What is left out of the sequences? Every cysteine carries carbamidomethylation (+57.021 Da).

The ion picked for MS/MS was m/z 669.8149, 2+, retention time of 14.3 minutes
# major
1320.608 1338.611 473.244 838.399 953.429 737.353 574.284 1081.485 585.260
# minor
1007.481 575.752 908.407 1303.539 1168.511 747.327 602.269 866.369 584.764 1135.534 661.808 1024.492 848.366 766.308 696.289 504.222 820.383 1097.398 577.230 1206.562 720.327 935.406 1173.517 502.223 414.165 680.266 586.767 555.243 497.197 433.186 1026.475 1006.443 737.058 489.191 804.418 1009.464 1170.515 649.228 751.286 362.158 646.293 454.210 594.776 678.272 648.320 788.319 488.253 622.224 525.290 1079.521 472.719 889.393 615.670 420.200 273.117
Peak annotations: 473.244 is y(5), 574.284 is y(6), 737.353 is y(7), 838.399 is y(8), 953.429 is y(9), 1081.485 is y(11), 1168.511 is y(12), 584.764 is y(12)++, 602.269 is b(7), 866.369 is b(9), 720.327 is y(7)-NH3, 820.383 is y(8)-H2O, 935.406 is y(9)-H2O, 1006.443 is y(10)-H2O, 504.222 is y(10)-NH3++, 575.752 is y(12)-H2O++, 747.327 is b(8)-H2O, 848.366 is b(9)-H2O, 1338.611 is precursor
First choice: GLSGADTYTPGGSR
ID confidence: 99%
PTMs: none | Molecular formula: C55H87N17O22 | Theoretical neutral mass: 1337.6212 Da | Error: -4.4 ppm | Intensity explained: 57% | Backbone bonds with an ion: 7 of 13 | Taxon: Periconia digitata | Neutral mass: 1337.615 Da | Order taken from the database: G1-L2, G4-A5, P10-R14

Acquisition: The sample originates from Periconia digitata. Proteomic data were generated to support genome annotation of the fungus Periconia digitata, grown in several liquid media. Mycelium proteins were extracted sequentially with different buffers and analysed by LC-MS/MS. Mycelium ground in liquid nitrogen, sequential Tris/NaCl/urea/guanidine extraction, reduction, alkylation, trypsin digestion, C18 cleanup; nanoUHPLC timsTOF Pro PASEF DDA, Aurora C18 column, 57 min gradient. Experimental condition: strain: Y3 (CNCM I-4278); material: mycelium. Proteolysis: trypsin. These spectra were measured on timsTOF Pro.